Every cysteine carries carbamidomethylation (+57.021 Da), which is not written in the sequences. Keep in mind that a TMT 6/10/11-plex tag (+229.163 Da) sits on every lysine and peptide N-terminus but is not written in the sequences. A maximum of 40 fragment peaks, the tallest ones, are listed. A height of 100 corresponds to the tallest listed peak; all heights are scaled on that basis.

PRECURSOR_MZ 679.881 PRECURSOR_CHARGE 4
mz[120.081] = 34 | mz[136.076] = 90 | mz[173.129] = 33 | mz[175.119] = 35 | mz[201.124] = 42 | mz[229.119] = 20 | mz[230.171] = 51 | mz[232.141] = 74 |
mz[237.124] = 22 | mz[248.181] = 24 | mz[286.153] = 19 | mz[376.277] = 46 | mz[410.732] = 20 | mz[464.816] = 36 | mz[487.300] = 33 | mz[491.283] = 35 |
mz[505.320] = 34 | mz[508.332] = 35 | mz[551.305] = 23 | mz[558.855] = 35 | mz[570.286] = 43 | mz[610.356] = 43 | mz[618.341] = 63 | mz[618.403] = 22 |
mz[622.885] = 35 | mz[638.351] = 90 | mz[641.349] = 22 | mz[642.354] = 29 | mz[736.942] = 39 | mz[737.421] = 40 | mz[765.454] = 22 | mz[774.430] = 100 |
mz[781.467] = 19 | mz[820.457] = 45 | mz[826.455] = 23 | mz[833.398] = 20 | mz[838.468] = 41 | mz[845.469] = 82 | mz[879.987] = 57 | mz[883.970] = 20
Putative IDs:
  KVIESTQDLGNDLAGVMALQR (0.99)
Calculated monoisotopic mass: 2715.4995 Da
Explained intensity: 40%
Backbone bonds with an ion: 12 of 20
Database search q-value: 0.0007
From protein: Spectrin beta chain, non-erythrocytic 1 (SPTBN1, Q01082)
Measured neutral mass: 2715.495 Da
Peaks accounted for: 175.119 = y1+, 230.171 = whole tag, 286.153 = y2-NH3+, 464.816 = b4++, 487.300 = y4+, 508.332 = b5++, 558.855 = b6++, 618.341 = y5+, 622.885 = b7++, 736.942 = b9++, 765.454 = b10++, 774.430 = y7+, 845.469 = y8+, 879.987 = b12++

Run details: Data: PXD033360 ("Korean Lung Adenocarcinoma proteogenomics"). Sample source (organism): Homo sapiens. Experimental condition: material: lung tissue; clinical group: never-smoker lung adenocarcinoma without EGFR or ALK alteration; extract: tryptic peptides, high-pH reversed-phase fraction, global proteome; fraction: 7. Digestion protease: trypsin. How were the spectra acquired? On Q Exactive, using HCD.